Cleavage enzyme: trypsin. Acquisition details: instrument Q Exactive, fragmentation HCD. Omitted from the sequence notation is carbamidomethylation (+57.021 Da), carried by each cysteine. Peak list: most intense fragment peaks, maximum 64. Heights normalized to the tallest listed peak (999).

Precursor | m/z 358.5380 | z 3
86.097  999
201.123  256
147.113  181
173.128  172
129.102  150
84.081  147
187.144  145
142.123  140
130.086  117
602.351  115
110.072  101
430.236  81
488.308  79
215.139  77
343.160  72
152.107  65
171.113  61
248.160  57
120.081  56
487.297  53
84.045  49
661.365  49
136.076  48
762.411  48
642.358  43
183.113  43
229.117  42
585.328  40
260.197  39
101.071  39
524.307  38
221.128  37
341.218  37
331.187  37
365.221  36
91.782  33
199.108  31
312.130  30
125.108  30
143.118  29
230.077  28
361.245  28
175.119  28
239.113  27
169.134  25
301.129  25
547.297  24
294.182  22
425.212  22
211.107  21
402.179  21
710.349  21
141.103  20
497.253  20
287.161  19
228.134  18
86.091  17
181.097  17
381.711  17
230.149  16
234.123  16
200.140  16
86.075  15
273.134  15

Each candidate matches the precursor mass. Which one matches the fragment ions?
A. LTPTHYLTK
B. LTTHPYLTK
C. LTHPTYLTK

A, that is, LTPTHYLTK.

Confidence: 99%
Peak annotations:
  84.08 immonium K-NH3
  86.10 immonium L/I
  110.07 immonium H
  129.10 y1-H2O
  130.09 y1-NH3
  136.08 immonium Y
  147.11 y1
  171.11 internal-TP-CO
  181.10 internal-TP-H2O
  187.14 a2
  199.11 internal-TP
  215.14 b2
  230.15 y2-H2O
  239.11 internal-TH
  248.16 y2
  273.13 internal-HY-CO
  287.16 y7(3+)
  294.18 b3-H2O
  301.13 internal-HY
  331.19 y5(2+)
  361.25 y3
  381.71 y6(2+)
  402.18 internal-THY
  430.24 y7(2+)
  524.31 y4
  661.37 y5
  762.41 y6